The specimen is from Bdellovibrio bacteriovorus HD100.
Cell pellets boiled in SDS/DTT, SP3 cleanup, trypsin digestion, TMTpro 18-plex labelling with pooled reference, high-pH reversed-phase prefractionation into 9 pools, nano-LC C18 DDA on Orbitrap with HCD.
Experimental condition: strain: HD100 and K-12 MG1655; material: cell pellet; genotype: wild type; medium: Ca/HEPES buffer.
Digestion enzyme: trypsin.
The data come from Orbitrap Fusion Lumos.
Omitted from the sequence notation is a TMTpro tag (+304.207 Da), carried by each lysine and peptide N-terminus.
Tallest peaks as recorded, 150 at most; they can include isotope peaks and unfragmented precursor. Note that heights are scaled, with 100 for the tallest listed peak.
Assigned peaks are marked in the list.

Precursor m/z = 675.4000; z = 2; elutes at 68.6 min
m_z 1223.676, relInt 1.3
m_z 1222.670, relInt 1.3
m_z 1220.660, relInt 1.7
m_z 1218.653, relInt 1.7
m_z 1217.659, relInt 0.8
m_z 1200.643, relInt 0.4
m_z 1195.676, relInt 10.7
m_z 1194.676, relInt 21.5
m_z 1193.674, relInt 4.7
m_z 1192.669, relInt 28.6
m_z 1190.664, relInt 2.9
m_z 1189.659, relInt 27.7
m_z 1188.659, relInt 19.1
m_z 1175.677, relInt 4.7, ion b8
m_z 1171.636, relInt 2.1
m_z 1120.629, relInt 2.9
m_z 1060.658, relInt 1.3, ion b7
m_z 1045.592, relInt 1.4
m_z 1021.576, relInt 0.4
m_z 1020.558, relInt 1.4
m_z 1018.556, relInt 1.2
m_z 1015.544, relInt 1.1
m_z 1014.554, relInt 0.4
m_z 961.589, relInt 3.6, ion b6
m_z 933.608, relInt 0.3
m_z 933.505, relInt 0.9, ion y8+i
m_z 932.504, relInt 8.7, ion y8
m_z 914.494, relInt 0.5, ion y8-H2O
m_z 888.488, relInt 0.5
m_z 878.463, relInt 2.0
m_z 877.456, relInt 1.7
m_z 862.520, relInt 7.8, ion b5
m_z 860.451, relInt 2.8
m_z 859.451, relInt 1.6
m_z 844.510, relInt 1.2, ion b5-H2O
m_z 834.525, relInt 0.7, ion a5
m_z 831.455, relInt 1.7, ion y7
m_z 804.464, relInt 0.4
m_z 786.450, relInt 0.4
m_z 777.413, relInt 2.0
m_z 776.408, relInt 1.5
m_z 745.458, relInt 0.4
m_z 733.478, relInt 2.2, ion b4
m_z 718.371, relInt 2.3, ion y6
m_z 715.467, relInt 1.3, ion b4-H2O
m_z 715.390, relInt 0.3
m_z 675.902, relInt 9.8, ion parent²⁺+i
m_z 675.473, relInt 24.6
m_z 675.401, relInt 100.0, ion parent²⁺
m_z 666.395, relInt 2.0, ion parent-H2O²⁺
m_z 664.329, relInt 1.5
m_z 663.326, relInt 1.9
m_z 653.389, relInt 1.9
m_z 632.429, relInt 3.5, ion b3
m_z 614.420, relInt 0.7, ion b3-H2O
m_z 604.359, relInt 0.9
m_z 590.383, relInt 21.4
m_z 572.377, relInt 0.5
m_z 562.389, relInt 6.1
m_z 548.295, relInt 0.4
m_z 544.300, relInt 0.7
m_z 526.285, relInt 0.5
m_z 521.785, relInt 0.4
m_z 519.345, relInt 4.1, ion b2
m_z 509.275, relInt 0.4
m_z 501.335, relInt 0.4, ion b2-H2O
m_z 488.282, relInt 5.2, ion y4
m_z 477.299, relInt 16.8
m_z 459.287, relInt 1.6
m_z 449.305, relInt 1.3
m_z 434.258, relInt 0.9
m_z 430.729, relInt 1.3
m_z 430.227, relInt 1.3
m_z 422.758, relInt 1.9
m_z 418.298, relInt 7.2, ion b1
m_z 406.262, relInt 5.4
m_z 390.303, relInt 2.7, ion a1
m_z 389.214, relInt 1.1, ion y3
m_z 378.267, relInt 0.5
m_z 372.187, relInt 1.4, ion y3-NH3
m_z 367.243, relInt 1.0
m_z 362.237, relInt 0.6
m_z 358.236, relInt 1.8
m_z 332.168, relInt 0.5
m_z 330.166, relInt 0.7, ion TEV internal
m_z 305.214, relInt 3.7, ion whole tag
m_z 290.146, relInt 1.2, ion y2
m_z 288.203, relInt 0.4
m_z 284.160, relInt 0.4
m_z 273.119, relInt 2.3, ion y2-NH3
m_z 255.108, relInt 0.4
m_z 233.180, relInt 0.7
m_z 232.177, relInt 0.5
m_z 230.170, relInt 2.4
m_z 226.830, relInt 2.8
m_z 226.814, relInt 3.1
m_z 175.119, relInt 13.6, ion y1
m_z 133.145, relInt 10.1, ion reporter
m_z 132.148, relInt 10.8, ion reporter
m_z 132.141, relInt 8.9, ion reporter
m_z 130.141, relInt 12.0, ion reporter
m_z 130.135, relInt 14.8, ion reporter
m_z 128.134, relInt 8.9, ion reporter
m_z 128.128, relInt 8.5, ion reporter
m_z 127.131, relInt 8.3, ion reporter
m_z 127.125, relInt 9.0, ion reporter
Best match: ITITEVVDR, 0.99
Chemical formula: C53[13C]7H105N13[15N]2O19; Precursor mass error: -2.4 ppm; Explained intensity: 53%; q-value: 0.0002; Species: Bdellovibrio bacteriovorus; Neutral mass: 1348.785 Da